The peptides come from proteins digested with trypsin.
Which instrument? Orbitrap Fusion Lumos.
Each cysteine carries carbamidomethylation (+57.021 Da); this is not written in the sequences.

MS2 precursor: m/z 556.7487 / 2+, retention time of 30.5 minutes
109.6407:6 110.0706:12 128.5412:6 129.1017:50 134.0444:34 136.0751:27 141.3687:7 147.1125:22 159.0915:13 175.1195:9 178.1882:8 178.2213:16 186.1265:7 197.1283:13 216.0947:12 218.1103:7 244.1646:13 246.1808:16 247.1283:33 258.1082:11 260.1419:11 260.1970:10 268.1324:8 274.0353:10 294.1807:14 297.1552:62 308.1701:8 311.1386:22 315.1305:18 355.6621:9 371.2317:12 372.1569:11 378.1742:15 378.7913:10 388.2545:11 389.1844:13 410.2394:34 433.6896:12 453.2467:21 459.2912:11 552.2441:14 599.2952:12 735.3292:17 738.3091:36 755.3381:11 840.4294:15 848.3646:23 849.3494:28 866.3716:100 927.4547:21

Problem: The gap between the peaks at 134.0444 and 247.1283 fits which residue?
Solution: The gap comes to 113.0839. The residue that fits is leucine or isoleucine (L/I), residue mass 113.0841.

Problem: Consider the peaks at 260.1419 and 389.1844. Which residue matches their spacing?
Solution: A residue mass of 129.0426, that of glutamate (E), matches the observed gap of 129.0425.

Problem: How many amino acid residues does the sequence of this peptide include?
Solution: 9 residues in total.

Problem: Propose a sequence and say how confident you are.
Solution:
* MKEYGEQID [firm, 98%]

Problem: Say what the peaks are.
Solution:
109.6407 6 unassigned
110.0706 12 unassigned
128.5412 6 unassigned
129.1017 50 unassigned
134.0444 34 y1
136.0751 27 immonium Y
141.3687 7 unassigned
147.1125 22 unassigned
159.0915 13 unassigned
175.1195 9 unassigned
178.1882 8 unassigned
178.2213 16 unassigned
186.1265 7 unassigned
197.1283 13 unassigned
216.0947 12 unassigned
218.1103 7 unassigned
244.1646 13 unassigned
246.1808 16 unassigned
247.1283 33 y2
258.1082 11 unassigned
260.1419 11 b2
260.1970 10 unassigned
268.1324 8 unassigned
274.0353 10 unassigned
294.1807 14 unassigned
297.1552 62 unassigned
308.1701 8 unassigned
311.1386 22 unassigned
315.1305 18 internal GEQ
355.6621 9 unassigned
371.2317 12 unassigned
372.1569 11 b3-NH3
378.1742 15 unassigned
378.7913 10 unassigned
388.2545 11 unassigned
389.1844 13 b3
410.2394 34 unassigned
433.6896 12 b7++
453.2467 21 unassigned
459.2912 11 unassigned
552.2441 14 b4
599.2952 12 unassigned
735.3292 17 unassigned
738.3091 36 b6
755.3381 11 unassigned
840.4294 15 unassigned
848.3646 23 b7-H2O
849.3494 28 b7-NH3
866.3716 100 b7
927.4547 21 unassigned

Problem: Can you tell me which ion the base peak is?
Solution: Peak at m/z 866.3716, assigned b7: the first 7 residues (MKEYGEQ), charge 1+.

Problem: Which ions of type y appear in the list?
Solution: y1 and y2.

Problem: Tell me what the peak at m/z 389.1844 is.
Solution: The peak at m/z 389.1844 is assigned to b3, which represents the first 3 residues (MKE), charge 1+.